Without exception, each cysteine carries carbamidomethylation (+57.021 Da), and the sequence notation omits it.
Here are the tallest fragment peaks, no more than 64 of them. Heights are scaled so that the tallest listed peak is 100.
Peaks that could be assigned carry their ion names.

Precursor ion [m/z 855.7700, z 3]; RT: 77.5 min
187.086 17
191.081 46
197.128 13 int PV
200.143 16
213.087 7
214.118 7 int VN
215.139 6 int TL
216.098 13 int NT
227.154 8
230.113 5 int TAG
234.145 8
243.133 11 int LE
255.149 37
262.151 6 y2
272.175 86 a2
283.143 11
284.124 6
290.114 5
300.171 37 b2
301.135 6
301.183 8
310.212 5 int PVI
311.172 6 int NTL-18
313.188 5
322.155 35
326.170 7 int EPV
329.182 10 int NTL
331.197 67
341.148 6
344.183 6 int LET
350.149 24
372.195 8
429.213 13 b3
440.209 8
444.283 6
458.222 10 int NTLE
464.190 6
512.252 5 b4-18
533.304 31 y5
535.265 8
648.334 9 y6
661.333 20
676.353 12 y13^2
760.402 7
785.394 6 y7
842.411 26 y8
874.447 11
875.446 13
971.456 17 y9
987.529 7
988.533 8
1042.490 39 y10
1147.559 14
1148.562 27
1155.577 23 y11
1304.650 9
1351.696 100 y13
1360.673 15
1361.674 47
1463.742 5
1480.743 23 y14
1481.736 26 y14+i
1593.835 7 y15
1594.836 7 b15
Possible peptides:
  WLETAGVNTLEPVIAEGHDGTISR | 0.99
Mods: none; Formula: C112H177N31O38; Bond coverage: 13 of 23; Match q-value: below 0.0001; Precursor neutral mass: 2564.288 Da
Probable co-eluting peptide: YWGGVCLNVGCIPSK/2 at m/z 855.41, with y2 234.145; y3 331.197; b2 350.149; y4 444.283; b4 464.190; y6 661.333; y7 760.402; y8 874.447; y9 987.529; y10 1147.559; y13 1360.673

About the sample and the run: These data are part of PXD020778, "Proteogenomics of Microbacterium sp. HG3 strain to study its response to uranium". The analysed material came from Microbacterium sp. Recorded for this sample: strain: HG3. Digestion was done with trypsin. Tandem mass spectra were obtained on Q Exactive HF.